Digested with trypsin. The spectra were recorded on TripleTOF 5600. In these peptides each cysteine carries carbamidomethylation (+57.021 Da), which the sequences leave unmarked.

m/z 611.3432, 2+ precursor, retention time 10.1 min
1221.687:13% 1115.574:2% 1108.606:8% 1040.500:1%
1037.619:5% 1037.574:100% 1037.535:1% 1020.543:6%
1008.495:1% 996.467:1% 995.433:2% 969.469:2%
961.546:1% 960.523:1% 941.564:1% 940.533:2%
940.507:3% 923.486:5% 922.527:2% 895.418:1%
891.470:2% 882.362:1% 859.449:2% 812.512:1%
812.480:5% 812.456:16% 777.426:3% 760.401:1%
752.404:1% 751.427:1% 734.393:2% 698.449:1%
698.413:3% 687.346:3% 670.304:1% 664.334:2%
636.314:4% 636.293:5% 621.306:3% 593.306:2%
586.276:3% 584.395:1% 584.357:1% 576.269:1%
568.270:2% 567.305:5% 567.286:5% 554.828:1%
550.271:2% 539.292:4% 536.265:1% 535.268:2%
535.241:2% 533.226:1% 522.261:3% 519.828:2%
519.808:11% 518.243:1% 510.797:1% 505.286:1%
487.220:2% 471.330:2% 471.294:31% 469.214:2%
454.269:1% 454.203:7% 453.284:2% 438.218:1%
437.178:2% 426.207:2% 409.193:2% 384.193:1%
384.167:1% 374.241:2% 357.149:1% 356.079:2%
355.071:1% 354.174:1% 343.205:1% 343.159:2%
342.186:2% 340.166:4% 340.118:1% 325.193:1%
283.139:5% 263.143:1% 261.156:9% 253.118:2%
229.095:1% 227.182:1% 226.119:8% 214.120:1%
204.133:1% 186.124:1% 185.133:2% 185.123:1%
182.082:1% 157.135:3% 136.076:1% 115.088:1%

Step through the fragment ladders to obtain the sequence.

Taking the precursor at m/z 611.3432 with its charge of 2+, we get a neutral mass of 1220.672 Da.

Here is the y series, read from the C-terminus and starting from water plus a proton (19.018):
y2 204.133: +185.115 = a gap consistent with G + K
y3 261.156: +57.023 = G
y4 374.241: +113.085 = L/I
y5 471.294: +97.053 = P
y7 698.413: +227.119 = a gap consistent with A + R, or L/I + N, or Q + V
y8 812.456: +114.043 = N
y9 940.533: +128.077 = Q
y10 1037.574: +97.041 = P
y11 1108.606: +71.032 = A
The whole peptide (MH+) lies 113.07 above the last y ion, matching L/I

Result: LAPQN[227.119]PLG[185.115], incomplete where a mass is shown. Read L as L or I.

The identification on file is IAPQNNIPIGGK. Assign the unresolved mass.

227.119: NI, 227.127 by calculation
185.115: GK, 185.116 by calculation
The whole peptide comes to 1220.688 Da, against 1220.672 measured.

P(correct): 90%
Peak labels:
157.135  a2
186.124  y2-H2O
204.133  y2
226.119  internal PQ
229.095  internal NN
261.156  y3
357.149  internal QNN
374.241  y4
454.203  internal PQNN
454.269  y5-NH3
471.294  y5
567.286  internal PQNNI
621.306  b6-NH3
698.413  y7
734.393  b7-NH3
812.456  y8
923.486  y9-NH3
940.533  y9
961.546  b9
1020.543  y10-NH3
1037.574  y10
1108.606  y11
1221.687  precursor